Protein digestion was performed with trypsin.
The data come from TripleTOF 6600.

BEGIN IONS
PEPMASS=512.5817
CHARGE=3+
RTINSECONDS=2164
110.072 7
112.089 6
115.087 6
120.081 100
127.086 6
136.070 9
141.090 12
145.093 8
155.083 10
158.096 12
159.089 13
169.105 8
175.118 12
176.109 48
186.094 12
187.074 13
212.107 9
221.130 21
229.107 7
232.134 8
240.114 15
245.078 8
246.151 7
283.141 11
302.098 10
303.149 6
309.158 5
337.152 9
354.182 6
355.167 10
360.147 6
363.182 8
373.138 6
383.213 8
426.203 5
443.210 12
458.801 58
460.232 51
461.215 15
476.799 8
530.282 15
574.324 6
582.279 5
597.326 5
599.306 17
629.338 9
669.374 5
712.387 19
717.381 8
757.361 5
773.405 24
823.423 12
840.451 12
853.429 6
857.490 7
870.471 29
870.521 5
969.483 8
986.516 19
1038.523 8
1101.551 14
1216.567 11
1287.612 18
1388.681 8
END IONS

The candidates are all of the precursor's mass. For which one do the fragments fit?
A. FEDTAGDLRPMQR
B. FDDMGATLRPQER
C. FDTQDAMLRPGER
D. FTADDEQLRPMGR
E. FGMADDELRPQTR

It is D, FTADDEQLRPMGR. Matched b and y ions per candidate: 2 for A, 2 for B, 2 for C, 9 for D and 2 for E.

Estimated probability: 0.99
Peak labels: 112.089 is immonium R-NH3, 120.081 is immonium F, 175.118 is y1, 221.130 is a2, 302.098 is internal ADD, 363.182 is y3, 373.138 is internal DEQ, 443.210 is y4-NH3, 460.232 is y4, 599.306 is y5-NH3, 712.387 is y6-NH3, 840.451 is y7-NH3, 857.490 is y7, 969.483 is y8-NH3, 986.516 is y8, 1101.551 is y9, 1216.567 is y10, 1287.612 is y11, 1388.681 is y12